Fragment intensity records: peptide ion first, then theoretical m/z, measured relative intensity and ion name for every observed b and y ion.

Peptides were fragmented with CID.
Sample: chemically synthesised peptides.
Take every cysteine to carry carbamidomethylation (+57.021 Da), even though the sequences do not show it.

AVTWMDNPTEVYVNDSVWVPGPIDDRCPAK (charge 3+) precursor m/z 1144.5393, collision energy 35
613.303;100 y11++
1307.634;85 y23++
1422.169;75 y25++
1094.528;61 y19++
1487.689;49 y26++
1364.655;41 y24++
1225.599;29 y11
662.838;23 y12++
755.877;23 y13++
963.462;22 y17++
1128.547;21 y10
1580.729;17 y27++
631.334;12 y5
1016.451;12 b9
746.361;11 y6
1208.584;11 y21++
974.472;9 y8
1244.562;9 b11
1259.108;9 y22++
818.350;8 b7
915.403;8 b8
1012.997;8 y18++
1071.525;8 y9
1506.693;8 b13
589.280;7 b5
704.307;6 b6
805.411;6 y14++
848.927;5 y15++
1324.668;5 y12
1407.625;5 b12
1620.736;5 b14
536.266;4 y9++
861.388;4 y7
1559.208;4 b27++
1696.848;4 y15
458.240;3 b4
906.441;3 y16++
1510.747;3 y13
1607.734;3 b28++
1921.864;3 b17
431.198;2 y7++
475.233;2 y4
564.777;2 y10++
1735.763;2 b15
1609.816;1 y14
1822.795;1 b16
1925.917;1 y17

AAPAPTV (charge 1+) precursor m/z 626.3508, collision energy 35
484.277;100 y5
316.187;39 y3
509.272;8 b6
311.171;3 b4
408.224;2 b5
219.134;1 y2
240.134;1 b3

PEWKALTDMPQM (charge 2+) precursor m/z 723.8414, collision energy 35
1072.513;100 b9
375.170;84 y3
649.316;59 b11++
941.473;41 b8
506.210;32 y4
826.446;23 b7
541.277;19 b4
1220.580;13 y10
612.314;12 b5
906.406;11 y8
413.182;10 b3
610.794;10 y10++
621.237;7 y5
835.369;7 y7
1034.501;7 y9
1169.566;7 b10
585.287;6 b10++
227.103;5 b2
278.117;4 y2
536.760;3 b9++
675.315;3 y11++
1297.625;3 b11
413.727;2 b7++
517.754;2 y9++
1349.623;2 y11

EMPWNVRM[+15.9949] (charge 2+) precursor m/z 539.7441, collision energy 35
409.703;100 y6++
818.398;19 y6
322.154;9 y2
421.223;6 y3
261.090;5 b2
166.053;2 y1
721.345;2 y5
913.435;2 b7

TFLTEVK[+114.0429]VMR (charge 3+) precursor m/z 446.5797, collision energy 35
545.308;100 y8++
249.123;16 b2
405.228;13 y3
373.721;11 y5++
488.766;11 y7++
324.187;10 y4++
306.159;6 y2
647.366;4 y4
175.119;3 y1
362.207;3 b3
438.242;3 y6++
618.842;3 y9++
691.366;3 b6
467.256;2 b7++
592.298;2 b5
746.434;2 y5
203.118;1 y3++
516.790;1 b8++
875.477;1 y6

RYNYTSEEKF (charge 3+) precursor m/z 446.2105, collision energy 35
639.298;100 y5
552.266;86 y4
393.182;80 b6++
349.666;75 b5++
586.273;66 b9++
320.172;42 b2
423.224;42 y3
434.215;32 b3
698.326;28 b5
166.086;23 y1
370.677;18 y6++
294.181;8 y2
457.704;6 b7++
597.278;6 b4
276.637;5 y4++
522.225;5 b8++
217.611;3 b3++
299.143;3 b4++
509.230;3 y8++
785.358;3 b6
1043.443;3 b8

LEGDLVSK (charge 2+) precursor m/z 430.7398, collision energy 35
528.266;100 b5
618.346;88 y6
333.213;82 y3
714.367;59 b7
234.145;39 y2
147.113;30 y1
300.155;30 b3
415.182;28 b4
243.134;26 b2
374.198;26 y7++
747.388;18 y7
627.335;17 b6
446.297;14 y4
561.324;6 y5
309.676;5 y6++

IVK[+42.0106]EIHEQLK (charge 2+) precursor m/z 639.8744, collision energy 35
533.798;100 y8++
583.332;45 y9++
896.484;39 y7
1066.589;32 y8
1132.636;29 b9
517.298;28 y4
654.357;24 y5
767.441;22 y6
762.451;19 b6
383.265;16 b3
512.308;13 b4
891.493;13 b7
1019.552;13 b8
510.280;12 b8++
625.392;11 b5
388.255;9 y3
260.197;7 y2
213.160;6 b2
384.224;5 y6++
566.822;4 b9++
446.250;3 b7++
448.745;3 y7++
313.200;2 b5++
381.729;1 b6++
1165.658;1 y9

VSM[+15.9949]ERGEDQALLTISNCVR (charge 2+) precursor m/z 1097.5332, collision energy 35
1274.688;100 y11
920.378;54 b8
1075.593;16 y9
866.444;15 y15++
1389.715;10 y12
849.425;7 y7
962.509;5 y8
1048.436;5 b9
1575.780;5 y14
635.293;4 y5
930.965;4 y16++
1146.630;4 y10
1345.642;4 b12
748.377;3 y6
805.351;3 b7
1559.773;3 b14
823.906;2 b15++
1004.483;2 y17++
1010.477;2 b18++
759.883;1 y13++
1232.558;1 b11
1446.689;1 b13

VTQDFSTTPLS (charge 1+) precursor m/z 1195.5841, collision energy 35
880.405;100 b8
1090.542;48 b10
779.357;13 b7
591.277;10 b5
678.309;10 b6
752.383;10 y7
867.409;5 y8
605.314;3 y6
977.457;3 b9
417.234;2 y4

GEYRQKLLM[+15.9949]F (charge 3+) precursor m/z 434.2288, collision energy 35
426.206;100 y3
568.300;47 b9++
166.086;13 y1
557.807;11 y8++
494.782;4 b8++
187.071;2 b2
381.698;2 b6++
313.122;1 y2

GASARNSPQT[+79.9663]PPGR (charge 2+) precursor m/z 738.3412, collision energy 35
426.246;100 y4
1050.436;10 b10
644.311;5 b7
832.371;5 y7
674.312;3 y12++
1033.446;3 y9
329.193;2 y3
919.403;2 y8
443.236;1 b5
557.279;1 b6
869.422;1 b9